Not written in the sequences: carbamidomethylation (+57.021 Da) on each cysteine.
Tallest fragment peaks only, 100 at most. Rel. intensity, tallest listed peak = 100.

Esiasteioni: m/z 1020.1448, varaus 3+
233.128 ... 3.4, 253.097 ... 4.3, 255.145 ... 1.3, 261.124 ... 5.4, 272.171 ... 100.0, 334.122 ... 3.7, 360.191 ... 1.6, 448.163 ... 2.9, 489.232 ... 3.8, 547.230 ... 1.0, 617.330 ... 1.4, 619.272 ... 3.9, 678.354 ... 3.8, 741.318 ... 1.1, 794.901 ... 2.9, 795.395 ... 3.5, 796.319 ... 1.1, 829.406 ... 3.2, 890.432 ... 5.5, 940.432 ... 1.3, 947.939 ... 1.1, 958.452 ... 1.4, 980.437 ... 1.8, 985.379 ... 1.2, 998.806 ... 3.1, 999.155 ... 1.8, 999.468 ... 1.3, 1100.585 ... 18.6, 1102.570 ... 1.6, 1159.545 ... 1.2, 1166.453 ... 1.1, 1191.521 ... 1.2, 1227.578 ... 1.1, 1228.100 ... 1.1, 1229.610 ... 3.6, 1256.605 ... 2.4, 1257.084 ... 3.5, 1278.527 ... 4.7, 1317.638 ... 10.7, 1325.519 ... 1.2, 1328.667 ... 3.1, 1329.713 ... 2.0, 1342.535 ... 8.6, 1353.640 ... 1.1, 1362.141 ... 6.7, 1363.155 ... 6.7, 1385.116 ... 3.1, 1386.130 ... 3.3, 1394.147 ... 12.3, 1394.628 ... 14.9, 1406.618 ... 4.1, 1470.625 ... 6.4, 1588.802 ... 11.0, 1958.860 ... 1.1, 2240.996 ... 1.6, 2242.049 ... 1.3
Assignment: WM[Oxidation]NVGHEDDELKPYVEPLPDYKDPR (prob. 0.95)
Mods: oxidation on M2
Theoretical neutral mass: 3057.4178 Da
Protein: Serine/threonine-protein kinase MARK2 (MARK2, Q7KZI7)
Taxon: Homo sapiens
Stretches of unproven order: W1-M2, E7-D8, D9-L11, P13-Y14, P17-L18, P19-D20, Y21-D23, P24-R25
Peak assignments:
m/z 233.13: internal-PY-CO
m/z 255.15: y2-NH3
m/z 261.12: internal-PY
m/z 272.17: y2
m/z 334.12: b2
m/z 360.19: internal-PYV
m/z 448.16: b3
m/z 489.23: internal-PYVE
m/z 547.23: b4
m/z 619.27: internal-PDYKD
m/z 678.35: y5
m/z 741.32: b6
m/z 794.90: y13(2+)
m/z 890.43: y7
m/z 985.38: b8
m/z 998.81: parent-CH4SO(3+)
m/z 1100.59: y9
m/z 1159.55: y19(2+)
m/z 1228.10: y20(2+)
m/z 1229.61: y10
m/z 1256.61: y21(2+)
m/z 1278.53: b11-CH4SO
m/z 1325.52: b11-NH3
m/z 1328.67: y11
m/z 1342.54: b11
m/z 1363.16: y23(2+)
m/z 1385.12: b23-H2O(2+)
m/z 1394.15: b23(2+)
m/z 1470.63: b12
m/z 1588.80: y13
m/z 1958.86: b16

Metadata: Sampled organism(s): Homo sapiens. MARK2-KR immunoprecipitated from transfected 293A cells, SDS-PAGE, band excised, reduced, alkylated, in-gel trypsin digested, C18 desalted; Easy nLC 1200, PepMap C18 25 cm, 60 min gradient, Q Exactive HF DDA top15 HCD; Proteome Discoverer search with phospho and acetyl variable modifications. Digest: trypsin. Acquisition details: instrument Q Exactive HF, fragmentation HCD.